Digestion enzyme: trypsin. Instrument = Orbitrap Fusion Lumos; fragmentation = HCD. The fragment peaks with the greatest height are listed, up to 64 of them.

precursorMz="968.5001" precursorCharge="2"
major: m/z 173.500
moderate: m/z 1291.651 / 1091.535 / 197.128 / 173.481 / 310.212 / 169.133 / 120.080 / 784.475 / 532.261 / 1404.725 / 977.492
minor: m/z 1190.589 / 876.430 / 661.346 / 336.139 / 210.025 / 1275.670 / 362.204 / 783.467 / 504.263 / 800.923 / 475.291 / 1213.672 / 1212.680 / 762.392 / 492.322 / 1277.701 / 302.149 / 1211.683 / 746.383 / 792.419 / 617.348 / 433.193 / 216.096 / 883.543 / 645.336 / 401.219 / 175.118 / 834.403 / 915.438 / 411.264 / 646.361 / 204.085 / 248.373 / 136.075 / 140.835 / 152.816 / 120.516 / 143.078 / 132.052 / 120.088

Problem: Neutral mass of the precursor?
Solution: 1934.986 Da, found by subtracting 1.00728 from the m/z and multiplying the difference by 2.

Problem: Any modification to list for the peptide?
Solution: No.

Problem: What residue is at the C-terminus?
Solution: That is lysine (K).

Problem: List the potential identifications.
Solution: MGFPVITVNTNTGEISQK (99%)

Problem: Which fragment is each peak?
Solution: 120.08 immonium F, 302.15 internal GFP, 310.21 internal PVI, 336.14 b(3), 362.20 y(3), 401.22 internal GFPV, 433.19 b(4), 475.29 y(4), 504.26 a(5), 532.26 b(5), 617.35 a(6), 645.34 b(6), 661.35 y(6), 746.38 b(7), 762.39 y(7), 792.42 y(15)-NH3^2, 800.92 y(15)^2, 876.43 y(8), 977.49 y(9), 1091.54 y(10), 1190.59 y(11), 1291.65 y(12), 1404.73 y(13)

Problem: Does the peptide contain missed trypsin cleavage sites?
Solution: None were missed.

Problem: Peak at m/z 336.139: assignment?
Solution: The identity of the m/z 336.139 peak is b(3): the first 3 residues (MGF), charge 1+.

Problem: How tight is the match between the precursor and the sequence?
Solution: We calculate m/z 968.4959, so the error is +4.4 ppm.

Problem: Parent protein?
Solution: Aminopeptidase N (Anpep, P97449), residues 547 to 564.